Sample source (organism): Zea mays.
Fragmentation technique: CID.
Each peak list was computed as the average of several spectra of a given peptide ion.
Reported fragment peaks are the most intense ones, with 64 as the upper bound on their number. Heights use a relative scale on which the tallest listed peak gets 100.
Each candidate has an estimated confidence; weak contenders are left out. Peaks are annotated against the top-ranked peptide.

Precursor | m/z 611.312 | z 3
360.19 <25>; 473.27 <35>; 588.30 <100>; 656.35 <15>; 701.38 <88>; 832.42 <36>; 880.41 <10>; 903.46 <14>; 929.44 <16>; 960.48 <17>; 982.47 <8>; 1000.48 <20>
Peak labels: y3 +ANR at 360.19; y4 +L at 473.27; y5 +D at 588.30; y6 +L at 701.38; y7 +M at 832.42; y8 +A at 903.46; y9 +G at 960.48; b6 at 656.35; b9 +SEG at 929.44; b10 +A at 1000.48; b10-H2O at 982.47
Assignment: TAQILESEGAMLDLANR (99%)
Formula: C76H130N22O28S
Monoisotopic mass: 1830.9146 Da